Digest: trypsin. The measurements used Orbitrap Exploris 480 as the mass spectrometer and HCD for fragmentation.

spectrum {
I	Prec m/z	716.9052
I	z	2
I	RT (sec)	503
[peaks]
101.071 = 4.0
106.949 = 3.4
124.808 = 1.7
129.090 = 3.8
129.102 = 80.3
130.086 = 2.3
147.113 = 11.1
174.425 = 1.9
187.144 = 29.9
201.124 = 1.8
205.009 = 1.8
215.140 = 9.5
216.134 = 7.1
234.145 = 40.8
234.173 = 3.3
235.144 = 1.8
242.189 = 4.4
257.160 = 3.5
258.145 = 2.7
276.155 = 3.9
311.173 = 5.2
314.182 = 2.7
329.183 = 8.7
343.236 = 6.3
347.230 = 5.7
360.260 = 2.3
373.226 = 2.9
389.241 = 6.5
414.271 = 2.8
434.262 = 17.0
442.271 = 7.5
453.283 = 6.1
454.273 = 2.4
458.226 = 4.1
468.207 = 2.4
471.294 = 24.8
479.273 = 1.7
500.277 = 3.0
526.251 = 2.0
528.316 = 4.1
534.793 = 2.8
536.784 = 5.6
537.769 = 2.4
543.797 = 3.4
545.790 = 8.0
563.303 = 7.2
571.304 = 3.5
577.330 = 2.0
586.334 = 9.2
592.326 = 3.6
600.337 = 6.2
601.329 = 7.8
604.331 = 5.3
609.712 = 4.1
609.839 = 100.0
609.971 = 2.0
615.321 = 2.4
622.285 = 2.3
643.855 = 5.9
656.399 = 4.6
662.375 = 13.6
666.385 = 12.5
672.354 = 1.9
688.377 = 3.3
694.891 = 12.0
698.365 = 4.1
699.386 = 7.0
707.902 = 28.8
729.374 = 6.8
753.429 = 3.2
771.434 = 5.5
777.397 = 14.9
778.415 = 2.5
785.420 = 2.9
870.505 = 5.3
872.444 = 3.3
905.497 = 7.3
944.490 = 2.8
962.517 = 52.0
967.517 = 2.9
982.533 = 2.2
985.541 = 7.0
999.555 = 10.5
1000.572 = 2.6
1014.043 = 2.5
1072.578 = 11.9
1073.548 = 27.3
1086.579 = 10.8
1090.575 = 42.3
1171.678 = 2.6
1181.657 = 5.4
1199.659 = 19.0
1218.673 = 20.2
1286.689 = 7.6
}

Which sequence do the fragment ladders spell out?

The precursor at m/z 716.9052 with charge 2+ has a neutral mass of 1431.796 Da.

From a start of water plus a proton (19.018), the y ions read from the C-terminal end:
y1 147.113: +128.095 = K
y2 234.145: +87.032 = S
y3 347.230: +113.085 = L/I
y4 434.262: +87.032 = S
y5 563.303: +129.041 = E
y6 662.375: +99.072 = V
y7 777.397: +115.022 = D
y8 905.497: +128.100 = K
y9 962.517: +57.020 = G
y10 1090.575: +128.058 = Q
y11 1218.673: +128.098 = K
From: last y ion; to: whole peptide (MH+); difference: 214.13 = a gap (could be L/I + T, in either order)

b series, reading in from the N-terminus, initial value a proton (1.007):
b2 215.140: +214.133 = a gap (could be L/I + T, in either order)
b3 343.236: +128.096 = K
b4 471.294: +128.058 = Q
b5 528.316: +57.022 = G
b7 771.434: +243.118 = a gap (could be D + K, or G + W, or R + S, in either order)
b8 870.505: +99.071 = V
b9 999.555: +129.050 = E
b10 1086.579: +87.024 = S
b11 1199.659: +113.080 = L/I
b12 1286.689: +87.030 = S
From the final b ion to the full peptide (MH+, water subtracted): 128.10 = K

So far the sequence reads [gap 214.133]KQGKDVESLSK, with masses in place of the unread parts. Each L may be isoleucine.

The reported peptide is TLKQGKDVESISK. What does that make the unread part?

214.133 = TL (calculated 214.132)
Peptide mass: 1431.793 Da (calculated).

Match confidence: near certain
Fragment assignments: 609.84 = y11++; 129.10 = y1-H2O; 962.52 = y9; 1090.58 = y10; 234.15 = y2; 187.14 = a2; 707.90 = precursor-H2O++; 1073.55 = y10-NH3; 471.29 = b4; 1218.67 = y11; 1199.66 = b11; 434.26 = y4; 777.40 = y7; 662.38 = y6; 666.39 = y12++; 1072.58 = y10-H2O; 147.11 = y1; 1086.58 = b10; 999.56 = b9; 215.14 = b2; 545.79 = y10++; 601.33 = y11-NH3++; 1286.69 = b12; 905.50 = y8; 563.30 = y5; 216.13 = y2-H2O; 343.24 = b3; 600.34 = b11++; 453.28 = b4-H2O; 643.86 = b12++; 347.23 = y3; 536.78 = y10-H2O++; 771.43 = b7; 1181.66 = b11-H2O; 870.51 = b8; 242.19 = int LK; 528.32 = b5; 101.07 = imm(Q); 257.16 = int KQ; 543.80 = b10++; 753.43 = b7-H2O; 500.28 = b9++; 534.79 = b10-H2O++; 314.18 = int KQG; 1171.68 = a11; 454.27 = b4-NH3; 130.09 = y1-NH3; 982.53 = b9-NH3; 201.12 = int SI